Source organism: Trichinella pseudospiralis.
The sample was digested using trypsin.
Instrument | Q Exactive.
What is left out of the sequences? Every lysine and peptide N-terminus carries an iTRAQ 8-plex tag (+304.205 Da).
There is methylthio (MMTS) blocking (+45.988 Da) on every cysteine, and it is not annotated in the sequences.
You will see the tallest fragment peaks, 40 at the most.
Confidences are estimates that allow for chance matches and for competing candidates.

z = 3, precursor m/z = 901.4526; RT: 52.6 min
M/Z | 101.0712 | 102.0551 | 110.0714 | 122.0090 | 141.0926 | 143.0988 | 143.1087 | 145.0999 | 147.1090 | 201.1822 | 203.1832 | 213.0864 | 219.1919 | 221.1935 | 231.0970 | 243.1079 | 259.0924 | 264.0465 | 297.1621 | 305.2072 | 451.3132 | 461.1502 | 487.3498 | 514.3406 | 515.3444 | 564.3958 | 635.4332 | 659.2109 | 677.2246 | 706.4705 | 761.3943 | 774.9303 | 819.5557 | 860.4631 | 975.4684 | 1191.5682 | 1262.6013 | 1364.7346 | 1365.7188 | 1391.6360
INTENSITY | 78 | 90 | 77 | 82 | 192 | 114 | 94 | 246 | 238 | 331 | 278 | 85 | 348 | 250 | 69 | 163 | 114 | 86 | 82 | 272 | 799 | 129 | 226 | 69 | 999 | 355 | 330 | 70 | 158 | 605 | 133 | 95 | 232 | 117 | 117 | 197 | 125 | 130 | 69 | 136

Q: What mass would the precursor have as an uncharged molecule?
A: Neutral mass: 2701.336 Da; formula: (m/z − 1.00728) × 3.

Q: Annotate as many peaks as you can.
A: y1 +K = 451.3132, y2 +L = 564.3958, y3 +A = 635.4332, y4 +A = 706.4705, y5 +I = 819.5557, b2 +PL = 515.3444, b4 +PC = 761.3943, b5 +V = 860.4631, b8 +DTD = 1191.5682, b9 +A = 1262.6013, b10 +E = 1391.6360, a2 = 487.3498, int. ET-H2O = 213.0864, int. ET = 231.0970, int. NQ = 243.1079, int. CN = 264.0465, int. PCVD = 461.1502, int. PCVDTD = 677.2246, imm. Q = 101.0712, imm. E = 102.0551, tag ion = 305.2072

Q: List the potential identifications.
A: PLPCVDTDAETCNQIAALK
Match probability: 0.99

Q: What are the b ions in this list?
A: b2, b4, b5, b8, b9 and b10.

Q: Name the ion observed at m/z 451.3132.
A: The signal at m/z 451.3132 is annotated y1: the last residue (K), charge 1+.